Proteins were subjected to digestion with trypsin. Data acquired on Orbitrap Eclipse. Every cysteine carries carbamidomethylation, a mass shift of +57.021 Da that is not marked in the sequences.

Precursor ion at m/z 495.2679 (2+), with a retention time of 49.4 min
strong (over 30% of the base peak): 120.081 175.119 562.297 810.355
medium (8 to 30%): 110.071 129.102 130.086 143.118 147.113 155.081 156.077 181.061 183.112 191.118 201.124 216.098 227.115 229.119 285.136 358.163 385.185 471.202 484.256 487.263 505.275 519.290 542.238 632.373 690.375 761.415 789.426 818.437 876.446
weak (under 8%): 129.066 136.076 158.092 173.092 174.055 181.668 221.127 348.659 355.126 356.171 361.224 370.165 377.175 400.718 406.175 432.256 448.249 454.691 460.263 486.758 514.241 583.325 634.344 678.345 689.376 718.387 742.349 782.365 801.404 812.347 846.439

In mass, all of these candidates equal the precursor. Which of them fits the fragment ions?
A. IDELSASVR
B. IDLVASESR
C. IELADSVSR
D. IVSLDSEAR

It is A, IDELSASVR. Matches (b and y ions) = 9 for A, 4 for B, 4 for C and 2 for D.

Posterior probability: 0.99
Matched peaks: y1-17 158.092 | y1 175.119 | a2 201.124 | b2 229.119 | b3 358.163 | y3 361.224 | y4 432.256 | p-17^2 486.758 | y5 519.290 | y6 632.373 | y7 761.415 | y8 876.446